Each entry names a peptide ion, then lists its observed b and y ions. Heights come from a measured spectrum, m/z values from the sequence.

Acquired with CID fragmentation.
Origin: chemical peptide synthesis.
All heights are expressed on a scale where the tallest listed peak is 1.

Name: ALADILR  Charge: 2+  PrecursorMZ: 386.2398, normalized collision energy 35
175.119 0.02 "y1"
185.128 0.32 "b2"
256.166 0.06 "b3"
288.203 0.03 "y2"
294.179 0.01 "y5^2"
350.721 0.02 "y6^2"
371.193 0.03 "b4"
401.287 0.04 "y3"
484.277 0.02 "b5"
516.314 0.13 "y4"
587.351 1.00 "y5"
597.361 0.02 "b6"
700.435 0.01 "y6"

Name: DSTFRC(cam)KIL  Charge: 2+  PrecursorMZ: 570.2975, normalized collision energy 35
203.066 0.01 "b2"
245.186 0.05 "y2"
304.114 0.01 "b3"
304.145 0.01 "b5^2"
345.210 0.01 "y5^2"
373.281 0.01 "y3"
384.161 0.01 "b6^2"
418.744 0.01 "y6^2"
448.208 0.04 "b7^2"
451.182 0.01 "b4"
469.268 0.06 "y7^2"
504.750 1.00 "b8^2"
512.784 0.27 "y8^2"
533.312 0.02 "y4"
607.283 0.03 "b5"
689.413 0.03 "y5"
767.314 0.02 "b6"
836.481 0.03 "y6"
895.409 0.24 "b7"
937.529 0.01 "y7"
1008.493 0.01 "b8"
1024.561 0.01 "y8"

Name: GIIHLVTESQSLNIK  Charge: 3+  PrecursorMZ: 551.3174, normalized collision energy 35
171.113 0.01 "b2"
211.132 0.01 "b4^2"
244.166 0.01 "y4^2"
260.197 0.06 "y2"
284.197 0.01 "b3"
287.682 0.01 "y5^2"
317.208 0.02 "b6^2"
351.711 0.05 "y6^2"
367.732 0.04 "b7^2"
374.240 0.14 "y3"
395.227 0.17 "y7^2"
421.256 0.01 "b4"
432.253 0.11 "b8^2"
459.748 0.05 "y8^2"
475.769 0.29 "b9^2"
487.324 0.23 "y4"
510.272 0.21 "y9^2"
534.340 0.05 "b5"
539.798 1.00 "b10^2"
559.806 0.01 "y10^2"
574.356 0.77 "y5"
583.314 0.27 "b11^2"
633.408 0.28 "b6"
639.856 0.12 "b12^2"
684.878 0.04 "y12^2"
696.878 0.17 "b13^2"
702.414 0.19 "y6"
734.456 0.11 "b7"
741.420 0.06 "y13^2"
753.420 0.15 "b14^2"
789.446 0.15 "y7"
863.499 0.17 "b8"
918.489 0.03 "y8"
950.531 0.04 "b9"
1019.537 0.02 "y9"
1078.589 0.01 "b10"
1165.621 0.01 "b11"
1278.705 0.01 "b12"

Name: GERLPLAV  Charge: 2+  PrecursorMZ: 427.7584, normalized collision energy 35
187.071 0.01 "b2"
189.123 0.17 "y2"
277.158 0.01 "b5^2"
302.207 0.01 "y3"
333.700 0.02 "b6^2"
334.726 0.01 "y6^2"
343.172 0.02 "b3"
369.219 1.00 "b7^2"
399.248 0.09 "y7^2"
399.260 0.09 "y4"
456.257 0.09 "b4"
512.344 0.01 "y5"
553.309 0.01 "b5"
666.393 0.37 "b6"
668.445 0.02 "y6"
737.430 0.50 "b7"
797.488 0.01 "y7"